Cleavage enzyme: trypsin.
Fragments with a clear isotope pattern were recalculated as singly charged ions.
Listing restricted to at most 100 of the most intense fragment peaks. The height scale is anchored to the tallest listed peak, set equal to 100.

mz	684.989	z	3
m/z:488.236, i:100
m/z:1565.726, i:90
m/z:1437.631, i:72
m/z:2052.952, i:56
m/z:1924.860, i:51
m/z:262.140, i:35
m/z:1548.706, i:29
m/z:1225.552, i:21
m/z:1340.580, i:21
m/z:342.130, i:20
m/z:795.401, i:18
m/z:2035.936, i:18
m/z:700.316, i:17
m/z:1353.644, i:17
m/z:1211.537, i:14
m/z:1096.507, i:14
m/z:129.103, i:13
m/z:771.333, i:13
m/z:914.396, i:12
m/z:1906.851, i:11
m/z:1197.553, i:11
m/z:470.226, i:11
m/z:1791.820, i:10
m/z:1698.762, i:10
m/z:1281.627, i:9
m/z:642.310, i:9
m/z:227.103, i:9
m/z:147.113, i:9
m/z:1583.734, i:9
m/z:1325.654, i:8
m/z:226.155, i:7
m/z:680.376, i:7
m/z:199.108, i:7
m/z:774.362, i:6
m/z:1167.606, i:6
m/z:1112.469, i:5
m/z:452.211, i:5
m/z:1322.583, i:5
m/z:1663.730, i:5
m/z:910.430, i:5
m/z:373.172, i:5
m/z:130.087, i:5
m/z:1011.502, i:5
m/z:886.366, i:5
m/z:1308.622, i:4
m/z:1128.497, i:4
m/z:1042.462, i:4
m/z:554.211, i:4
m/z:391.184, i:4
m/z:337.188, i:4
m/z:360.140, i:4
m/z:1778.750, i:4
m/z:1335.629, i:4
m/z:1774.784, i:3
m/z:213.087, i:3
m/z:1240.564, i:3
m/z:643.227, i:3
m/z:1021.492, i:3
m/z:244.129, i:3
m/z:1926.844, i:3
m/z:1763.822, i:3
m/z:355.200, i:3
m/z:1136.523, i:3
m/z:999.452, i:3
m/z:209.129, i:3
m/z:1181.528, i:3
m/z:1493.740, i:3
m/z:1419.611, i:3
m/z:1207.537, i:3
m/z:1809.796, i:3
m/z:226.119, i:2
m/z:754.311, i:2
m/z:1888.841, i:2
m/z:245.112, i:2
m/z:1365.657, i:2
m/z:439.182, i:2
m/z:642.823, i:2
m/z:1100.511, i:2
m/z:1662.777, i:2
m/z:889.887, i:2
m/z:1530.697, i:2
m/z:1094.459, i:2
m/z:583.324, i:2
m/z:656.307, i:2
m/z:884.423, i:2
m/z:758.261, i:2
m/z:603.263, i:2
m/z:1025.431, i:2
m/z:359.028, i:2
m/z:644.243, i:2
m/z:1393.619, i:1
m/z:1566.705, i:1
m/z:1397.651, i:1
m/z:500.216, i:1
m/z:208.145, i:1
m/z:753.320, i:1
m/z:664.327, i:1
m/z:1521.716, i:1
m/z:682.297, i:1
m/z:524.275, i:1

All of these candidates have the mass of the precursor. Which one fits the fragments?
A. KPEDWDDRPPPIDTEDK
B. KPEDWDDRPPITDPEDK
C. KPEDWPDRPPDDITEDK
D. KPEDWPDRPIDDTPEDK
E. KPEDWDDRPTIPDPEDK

The answer is E, KPEDWDDRPTIPDPEDK. Per candidate, the matched b and y ions number 20 for A, 23 for B, 15 for C, 17 for D and 25 for E.

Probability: 99%
Fragment matches: 147.113 [y(1)+ +K] | 262.140 [y(2)+ +D] | 391.184 [y(3)+ +E] | 488.236 [y(4)+ +P] | 603.263 [y(5)+ +D] | 700.316 [y(6)+ +P] | 1011.502 [y(9)+ +PTI] | 1167.606 [y(10)+ +R] | 1397.651 [y(12)+ +DD] | 1583.734 [y(13)+ +W] | 1698.762 [y(14)+ +D] | 1924.860 [y(16)+ +PE] | 226.155 [b(2)+ +KP] | 355.200 [b(3)+ +E] | 470.226 [b(4)+ +D] | 656.307 [b(5)+ +W] | 771.333 [b(6)+ +D] | 886.366 [b(7)+ +D] | 1042.462 [b(8)+ +R] | 1240.564 [b(10)+ +PT] | 1353.644 [b(11)+ +I] | 1565.726 [b(13)+ +PD] | 1662.777 [b(14)+ +P] | 1791.820 [b(15)+ +E] | 1906.851 [b(16)+ +D] | 129.103 [y(1)-H2O+] | 130.087 [y(1)-NH3+] | 244.129 [y(2)-H2O+] | 245.112 [y(2)-NH3+] | 373.172 [y(3)-H2O+] | 1566.705 [y(13)-NH3+] | 1809.796 [y(15)-H2O+] | 208.145 [b(2)-H2O+] | 209.129 [b(2)-NH3+] | 337.188 [b(3)-H2O+] | 452.211 [b(4)-H2O+] | 227.103 [b(4)-NH3++] | 753.320 [b(6)-H2O+] | 754.311 [b(6)-NH3+] | 1025.431 [b(8)-NH3+] | 1335.629 [b(11)-H2O+] | 1548.706 [b(13)-NH3+] | 774.362 [b(13)-H2O++] | 1774.784 [b(15)-NH3+] | 1888.841 [b(16)-H2O+] | 1325.654 [a(11)+] | 1763.822 [a(15)+] | 2052.952 [prec+] | 199.108 [PT internal] | 213.087 [PD internal] | 342.130 [PED internal] | 439.182 [PDPE internal] | 524.275 [PTIPD internal] | 554.211 [PDPED internal] | 758.261 [PEDWDD internal]